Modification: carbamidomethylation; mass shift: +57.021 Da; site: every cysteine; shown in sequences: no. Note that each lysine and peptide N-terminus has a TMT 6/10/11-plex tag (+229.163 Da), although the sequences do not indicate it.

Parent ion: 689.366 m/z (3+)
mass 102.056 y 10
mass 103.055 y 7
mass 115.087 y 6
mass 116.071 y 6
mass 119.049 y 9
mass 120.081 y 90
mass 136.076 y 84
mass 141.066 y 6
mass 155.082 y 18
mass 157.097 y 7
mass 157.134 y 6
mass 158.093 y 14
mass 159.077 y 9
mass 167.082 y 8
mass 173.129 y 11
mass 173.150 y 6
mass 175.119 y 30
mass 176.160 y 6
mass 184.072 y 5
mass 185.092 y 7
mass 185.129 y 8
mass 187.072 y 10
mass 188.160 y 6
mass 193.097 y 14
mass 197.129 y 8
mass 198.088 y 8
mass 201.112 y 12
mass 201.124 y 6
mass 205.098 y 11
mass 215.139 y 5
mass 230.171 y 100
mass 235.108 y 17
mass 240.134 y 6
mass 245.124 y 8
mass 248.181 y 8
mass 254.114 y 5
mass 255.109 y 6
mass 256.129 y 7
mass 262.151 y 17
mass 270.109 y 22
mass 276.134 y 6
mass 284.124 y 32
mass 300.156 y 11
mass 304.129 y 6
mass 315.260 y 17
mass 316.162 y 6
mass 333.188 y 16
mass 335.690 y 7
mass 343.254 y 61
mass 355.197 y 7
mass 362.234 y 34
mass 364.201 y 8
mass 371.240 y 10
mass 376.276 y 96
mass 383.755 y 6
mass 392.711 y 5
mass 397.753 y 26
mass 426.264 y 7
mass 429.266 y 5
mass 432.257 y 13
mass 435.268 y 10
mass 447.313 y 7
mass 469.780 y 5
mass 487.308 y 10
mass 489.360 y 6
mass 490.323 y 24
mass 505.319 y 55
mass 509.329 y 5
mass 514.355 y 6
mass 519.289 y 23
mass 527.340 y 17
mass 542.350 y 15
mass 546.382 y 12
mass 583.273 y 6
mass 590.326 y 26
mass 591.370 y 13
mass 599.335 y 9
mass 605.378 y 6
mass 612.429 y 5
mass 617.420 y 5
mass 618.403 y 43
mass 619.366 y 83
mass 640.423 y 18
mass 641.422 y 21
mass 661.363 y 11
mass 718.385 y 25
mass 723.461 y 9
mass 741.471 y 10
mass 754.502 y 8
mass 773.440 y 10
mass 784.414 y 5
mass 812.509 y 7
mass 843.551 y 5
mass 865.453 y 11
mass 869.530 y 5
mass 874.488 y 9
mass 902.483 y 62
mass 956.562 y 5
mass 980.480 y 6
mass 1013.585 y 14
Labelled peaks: y1 = 175.119, y2 = 262.151, y3 = 333.188, y4 = 432.257, y5 = 519.289, y6 = 590.326, y7 = 661.363, y8 = 718.385, y9 = 865.453, y10 = 980.480, b1 = 343.254, b2 = 490.323, b3 = 619.366, b5 = 773.440, b6 = 902.483, y1-NH3 = 158.093, y2-NH3 = 245.124, y3-NH3 = 316.162, a1 = 315.260, a3 = 591.370, a6 = 874.488, int(FGA) = 276.134, int(EPG) = 284.124, int(GEI) = 300.156, int(PGEIAD) = 583.273, imm(E) = 102.056, imm(F) = 120.081, whole tag = 230.171
ID: LFEPGEIADFGAASVASR
Confidence: high
Other candidates: none
Intensity explained: 45%
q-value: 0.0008
Further peaks fit a co-eluting peptide: LPSLTAGSGYASLLEK/3 at m/z 689.07, with y1 = 376.276, y2 = 505.319, b3 = 527.340, y3 = 618.403, b4 = 640.423, b5 = 741.471, b6 = 812.509, b7 = 869.530, b8 = 956.562, b9 = 1013.585

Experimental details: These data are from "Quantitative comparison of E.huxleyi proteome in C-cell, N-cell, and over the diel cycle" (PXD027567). The origin of the sample is Emiliania huxleyi. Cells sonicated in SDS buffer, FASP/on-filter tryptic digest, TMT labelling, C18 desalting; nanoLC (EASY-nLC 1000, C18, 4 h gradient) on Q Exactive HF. Enzyme: trypsin. Spectra from Q Exactive HF, fragmentation method HCD.